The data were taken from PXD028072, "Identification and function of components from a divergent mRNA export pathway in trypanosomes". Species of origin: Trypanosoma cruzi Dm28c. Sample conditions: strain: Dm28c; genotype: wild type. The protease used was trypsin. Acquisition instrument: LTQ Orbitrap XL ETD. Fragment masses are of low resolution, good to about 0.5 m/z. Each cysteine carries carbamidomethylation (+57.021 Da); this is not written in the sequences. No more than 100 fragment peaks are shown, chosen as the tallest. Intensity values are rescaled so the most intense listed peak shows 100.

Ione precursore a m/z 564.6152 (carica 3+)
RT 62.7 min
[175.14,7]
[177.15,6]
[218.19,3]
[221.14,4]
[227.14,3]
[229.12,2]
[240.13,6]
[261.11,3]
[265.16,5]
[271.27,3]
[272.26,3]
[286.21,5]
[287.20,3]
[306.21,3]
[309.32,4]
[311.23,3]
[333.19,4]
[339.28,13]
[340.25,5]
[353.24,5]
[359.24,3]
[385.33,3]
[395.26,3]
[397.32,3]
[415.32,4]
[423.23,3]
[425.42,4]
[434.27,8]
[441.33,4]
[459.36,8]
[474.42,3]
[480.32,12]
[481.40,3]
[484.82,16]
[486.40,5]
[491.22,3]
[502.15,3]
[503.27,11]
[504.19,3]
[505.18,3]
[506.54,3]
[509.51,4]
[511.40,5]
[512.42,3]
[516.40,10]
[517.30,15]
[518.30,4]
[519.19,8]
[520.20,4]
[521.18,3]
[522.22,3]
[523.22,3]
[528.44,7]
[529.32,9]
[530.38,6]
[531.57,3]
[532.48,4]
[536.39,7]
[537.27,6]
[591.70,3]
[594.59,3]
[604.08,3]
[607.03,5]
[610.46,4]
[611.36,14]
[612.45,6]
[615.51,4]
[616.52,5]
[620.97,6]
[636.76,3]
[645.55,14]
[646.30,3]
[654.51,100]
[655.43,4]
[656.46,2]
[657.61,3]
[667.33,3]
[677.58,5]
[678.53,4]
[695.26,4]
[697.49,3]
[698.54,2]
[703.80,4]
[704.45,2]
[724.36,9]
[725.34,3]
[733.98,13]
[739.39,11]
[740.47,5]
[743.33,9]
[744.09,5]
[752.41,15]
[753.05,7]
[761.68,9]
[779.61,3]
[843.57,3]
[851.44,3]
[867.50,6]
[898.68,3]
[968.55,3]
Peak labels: 218.19 y2 | 286.21 b3 | 333.19 y3 | 385.33 b4 | 480.32 y4 | 481.40 y4 M+1 | 484.82 y8++ | 611.36 y5 or b6 | 645.55 y11-H2O++ | 654.51 y11++ | 724.36 b7 | 725.34 b7 M+1 | 739.39 y6 | 740.47 y6 M+1 | 752.41 y13-H2O++ | 761.68 y13++ | 867.50 y7 | 968.55 y8
ID: GLS(+27.99)VPELTQQMFDAK
Estimated confidence: tentative, 50%
Other contenders: (+27.99)-GLSVPELTQQMFDAK, tentative, 40%
The site of the modification is ambiguous.